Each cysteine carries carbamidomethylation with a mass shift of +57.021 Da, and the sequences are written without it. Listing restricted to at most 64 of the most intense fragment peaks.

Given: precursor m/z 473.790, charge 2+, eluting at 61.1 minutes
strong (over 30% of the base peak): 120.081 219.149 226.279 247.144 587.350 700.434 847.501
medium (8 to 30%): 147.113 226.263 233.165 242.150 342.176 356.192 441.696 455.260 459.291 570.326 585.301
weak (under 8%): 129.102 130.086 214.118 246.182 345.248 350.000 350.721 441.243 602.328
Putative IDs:
#1 VFLQNVVK [99%]
Explained intensity: 83%; Protein: DNA-directed RNA polymerase subunit (rpoC1, A0A218N8D6); Location: 766-773; Protein's organism: Chlamydomonas reinhardtii; Measured neutral mass: 945.565 Da; Residues the ladder does not order: none
Fragment matches: 120.081 (F immonium) | 129.102 (y1-H2O) | 130.086 (y1-NH3) | 147.113 (y1) | 214.118 (internal NV) | 219.149 (a2) | 242.150 (internal LQ) | 246.182 (y2) | 247.144 (b2) | 342.176 (internal QNV) | 345.248 (y3) | 350.721 (y6²⁺) | 356.192 (internal LQN) | 441.243 (internal QNVV) | 455.260 (internal LQNV) | 459.291 (y4) | 570.326 (y5-NH3) | 585.301 (b5-NH3) | 587.350 (y5) | 602.328 (b5) | 700.434 (y6) | 847.501 (y7)

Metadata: Organisms in this study: Synechocystis sp. PCC 6803 and Chlamydomonas reinhardtii. Sample conditions: extract: co-immunoprecipitation eluate, in-gel trypsin digest. Peptides were generated by digestion with trypsin. Fragmentation was carried out by HCD.